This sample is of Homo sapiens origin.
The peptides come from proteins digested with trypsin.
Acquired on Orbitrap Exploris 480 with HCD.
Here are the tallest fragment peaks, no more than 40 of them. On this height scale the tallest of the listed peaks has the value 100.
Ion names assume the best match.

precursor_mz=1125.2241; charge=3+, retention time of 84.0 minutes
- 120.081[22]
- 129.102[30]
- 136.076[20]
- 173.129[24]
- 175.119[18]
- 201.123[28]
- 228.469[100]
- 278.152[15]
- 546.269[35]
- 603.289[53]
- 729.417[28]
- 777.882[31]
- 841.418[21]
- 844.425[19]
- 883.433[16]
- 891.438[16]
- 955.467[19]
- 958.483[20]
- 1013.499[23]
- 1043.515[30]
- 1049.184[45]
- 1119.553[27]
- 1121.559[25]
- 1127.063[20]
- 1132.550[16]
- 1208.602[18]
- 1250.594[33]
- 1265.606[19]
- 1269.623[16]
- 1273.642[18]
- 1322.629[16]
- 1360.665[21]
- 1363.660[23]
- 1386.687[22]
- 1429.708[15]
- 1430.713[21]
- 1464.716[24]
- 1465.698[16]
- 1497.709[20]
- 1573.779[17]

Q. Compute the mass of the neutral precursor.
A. M = (m/z − 1.00728) × 3 = 3372.650 Da.

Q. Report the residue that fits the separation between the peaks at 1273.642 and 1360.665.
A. The interval measures 87.023 and matches serine (S), residue mass 87.032.

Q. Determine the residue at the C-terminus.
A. Residue: lysine (K).

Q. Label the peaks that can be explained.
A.
m/z 603.29: y6
m/z 1049.18: y28+++
m/z 546.27: y5
m/z 1250.59: y11
m/z 777.88: b14++
m/z 129.10: y1-H2O
m/z 201.12: a2
m/z 1119.55: prec-NH3+++
m/z 1121.56: y10
m/z 1464.72: y13
m/z 1013.50: b9
m/z 1363.66: y12
m/z 120.08: immonium F
m/z 1360.67: b12
m/z 136.08: immonium Y
m/z 1497.71: b13
m/z 1127.06: b20++
m/z 958.48: y9
m/z 955.47: b17++
m/z 1265.61: b22++
m/z 844.43: y8
m/z 1208.60: b21++
m/z 1273.64: b11
m/z 891.44: b16++
m/z 278.15: y2

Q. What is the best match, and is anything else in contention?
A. LDPLESSRDFLSHGLNQTLEYNLQGPGNMK
Match confidence: 0.99